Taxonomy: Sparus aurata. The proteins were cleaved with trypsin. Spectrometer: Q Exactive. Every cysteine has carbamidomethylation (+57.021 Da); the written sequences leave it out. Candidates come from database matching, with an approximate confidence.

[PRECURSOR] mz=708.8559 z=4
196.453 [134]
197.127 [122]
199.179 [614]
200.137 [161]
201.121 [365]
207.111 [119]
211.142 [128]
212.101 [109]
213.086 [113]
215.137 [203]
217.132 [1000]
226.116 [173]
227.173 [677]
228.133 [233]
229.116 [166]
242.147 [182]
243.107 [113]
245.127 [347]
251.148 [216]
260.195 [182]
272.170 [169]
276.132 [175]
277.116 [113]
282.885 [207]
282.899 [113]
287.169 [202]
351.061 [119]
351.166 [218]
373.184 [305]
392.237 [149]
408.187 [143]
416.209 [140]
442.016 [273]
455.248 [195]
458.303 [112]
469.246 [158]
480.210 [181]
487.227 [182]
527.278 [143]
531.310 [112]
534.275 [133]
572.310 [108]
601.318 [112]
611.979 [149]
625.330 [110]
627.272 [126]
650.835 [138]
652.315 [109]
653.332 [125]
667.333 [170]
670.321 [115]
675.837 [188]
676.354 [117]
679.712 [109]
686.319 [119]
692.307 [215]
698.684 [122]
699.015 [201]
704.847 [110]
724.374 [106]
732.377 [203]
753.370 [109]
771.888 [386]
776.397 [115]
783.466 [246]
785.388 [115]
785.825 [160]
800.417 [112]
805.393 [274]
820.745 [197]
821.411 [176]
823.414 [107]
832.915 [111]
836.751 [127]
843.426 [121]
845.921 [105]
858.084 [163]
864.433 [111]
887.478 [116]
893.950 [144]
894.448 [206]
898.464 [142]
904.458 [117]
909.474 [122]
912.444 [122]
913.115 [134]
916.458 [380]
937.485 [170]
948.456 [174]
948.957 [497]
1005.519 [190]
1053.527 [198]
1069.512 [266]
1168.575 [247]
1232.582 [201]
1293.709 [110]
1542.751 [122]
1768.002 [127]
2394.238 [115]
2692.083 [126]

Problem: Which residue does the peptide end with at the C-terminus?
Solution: Lysine, written K.

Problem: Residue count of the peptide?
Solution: 25 residues long.

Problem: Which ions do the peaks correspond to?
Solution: 217.13: a2, 245.13: b2, 277.12: y2-NH3, 287.17: y3-CH4SO, 351.17: y3, 373.18: b3, 416.21: y4-CH4SO, 469.25: b8++, 480.21: y4, 487.23: b4, 527.28: int. PASSAL, 534.28: b15+++, 627.27: y5, 667.33: b13-NH3++, 670.32: b6-NH3, 675.84: b13++, 732.38: b14++, 800.42: b7, 820.75: y22+++, 912.44: y24+++, 916.46: y17-CH4SO++, 937.49: b8, 948.46: y17++, 1005.52: y9-CH4SO, 1069.51: y9, 1168.58: b21-NH3++, 1232.58: y10

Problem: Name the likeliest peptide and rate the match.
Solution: PFQNLSLHPASSALHYSIELFEGM[Oxidation]K
Posterior probability: 99%

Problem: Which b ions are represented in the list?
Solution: b2, b3, b4, b7, b8, b13, b14 and b15.